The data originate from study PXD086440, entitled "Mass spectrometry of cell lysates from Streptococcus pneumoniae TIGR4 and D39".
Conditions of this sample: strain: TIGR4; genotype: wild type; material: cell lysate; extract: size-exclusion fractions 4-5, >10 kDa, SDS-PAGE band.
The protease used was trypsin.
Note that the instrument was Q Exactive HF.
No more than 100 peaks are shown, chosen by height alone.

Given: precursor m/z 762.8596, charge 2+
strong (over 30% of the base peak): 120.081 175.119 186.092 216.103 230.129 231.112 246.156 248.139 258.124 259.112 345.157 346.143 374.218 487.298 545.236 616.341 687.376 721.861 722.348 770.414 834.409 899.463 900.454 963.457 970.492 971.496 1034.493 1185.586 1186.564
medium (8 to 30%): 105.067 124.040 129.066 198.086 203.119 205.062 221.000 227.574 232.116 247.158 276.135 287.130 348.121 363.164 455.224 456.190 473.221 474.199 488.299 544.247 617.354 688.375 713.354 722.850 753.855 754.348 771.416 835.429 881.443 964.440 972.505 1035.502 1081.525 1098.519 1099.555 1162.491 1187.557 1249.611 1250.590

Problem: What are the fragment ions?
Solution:
m/z 1185.586: y(11)-CH4SO
m/z 970.492: y(9)-CH4SO
m/z 899.463: y(8)-CH4SO
m/z 687.376: y(6)
m/z 248.139: a(2)
m/z 487.298: y(4)
m/z 770.414: y(7)-CH4SO
m/z 345.157: b(3)-H2O
m/z 616.341: y(5)
m/z 258.124: b(2)-H2O
m/z 971.496: y(9)-CH4SO iso1
m/z 120.081: imm F
m/z 246.156: y(2)
m/z 374.218: y(3)
m/z 545.236: b(5)-NH3
m/z 346.143: b(3)-NH3
m/z 834.409: y(7)
m/z 175.119: y(1)
m/z 1034.493: y(9)
m/z 963.457: y(8)
m/z 276.135: b(2)
m/z 474.199: b(4)-NH3
m/z 688.375: y(6) iso1
m/z 363.164: b(3)
m/z 771.416: y(7)-CH4SO iso1
m/z 753.855: precursor-H2O²⁺
m/z 1035.502: y(9) iso1
m/z 348.121: int(AEM[+15.9949])
m/z 544.247: b(5)-H2O
m/z 488.299: y(4) iso1
m/z 972.505: y(9)-CH4SO iso2
m/z 247.158: y(2) iso1

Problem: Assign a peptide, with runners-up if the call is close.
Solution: QFSQAEM[+15.9949]AELQAR
Probability: 99%